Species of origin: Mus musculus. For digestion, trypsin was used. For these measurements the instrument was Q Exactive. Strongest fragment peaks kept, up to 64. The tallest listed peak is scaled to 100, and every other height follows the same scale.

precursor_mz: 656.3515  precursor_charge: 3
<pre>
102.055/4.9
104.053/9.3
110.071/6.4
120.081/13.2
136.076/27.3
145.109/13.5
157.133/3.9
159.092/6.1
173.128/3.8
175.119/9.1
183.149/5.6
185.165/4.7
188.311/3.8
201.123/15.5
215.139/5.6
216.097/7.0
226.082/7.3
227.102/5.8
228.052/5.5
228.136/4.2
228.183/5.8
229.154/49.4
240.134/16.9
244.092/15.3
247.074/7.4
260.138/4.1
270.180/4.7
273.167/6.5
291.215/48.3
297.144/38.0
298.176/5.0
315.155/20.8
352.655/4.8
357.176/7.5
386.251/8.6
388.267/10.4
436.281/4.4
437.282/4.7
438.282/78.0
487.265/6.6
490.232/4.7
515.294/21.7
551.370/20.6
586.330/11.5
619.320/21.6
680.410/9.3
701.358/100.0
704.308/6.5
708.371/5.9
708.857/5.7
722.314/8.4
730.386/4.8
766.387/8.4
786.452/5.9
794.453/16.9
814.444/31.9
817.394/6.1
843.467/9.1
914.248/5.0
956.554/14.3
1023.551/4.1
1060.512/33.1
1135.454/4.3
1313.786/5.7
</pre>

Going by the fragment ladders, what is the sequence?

Precursor neutral mass is 1966.033 Da (m/z 656.3515, charge state 3+).

y series | from C-terminus | start H2O + H+ (19.018):
y1 291.215: +272.197 = K(+144.10)
y2 438.282: +147.067 = F
y3 551.370: +113.088 = L/I
y4 680.410: +129.040 = E
y5 794.453: +114.043 = N
From the final y ion to the full peptide (MH+): 1172.59 = a gap of unknown composition

b ladder as read from the N-terminus, with a proton (1.007) as the base:
b1 273.167: +272.160 = Q with the terminal +144.10
b2 386.251: +113.084 = L/I
b3 515.294: +129.043 = E
b4 586.330: +71.036 = A
b5 701.358: +115.028 = D
b6 814.444: +113.086 = L/I
b8 1060.512: +246.068 = a gap that could be D + M

From b 1060.512, y 794.453 and the neutral mass: 113.08 = L/I

These singly charged ions give only part of the sequence: (+144.10)-QLEADL(246.068 Da)LNELFK(+144.10). L is written for L/I.

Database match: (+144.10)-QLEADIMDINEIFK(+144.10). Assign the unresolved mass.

MD weighs 246.067, for the gap of 246.068.
Calculated mass 1966.032 Da; observed 1966.033 Da.

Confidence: high, 99%
Marked peaks: 701.36 is b5 | 438.28 is y2 | 291.22 is y1 | 1060.51 is b8 | 814.44 is b6 | 515.29 is b3 | 551.37 is y3 | 794.45 is y5 | 244.09 is int. NE | 145.11 is intact tag | 120.08 is F immonium | 586.33 is b4 | 680.41 is y4 | 104.05 is M immonium | 386.25 is b2 | 357.18 is int. INE | 247.07 is int. MD | 226.08 is int. NE-H2O | 216.10 is int. NE-CO | 273.17 is b1 | 786.45 is a6 | 102.06 is E immonium | 228.14 is int. IN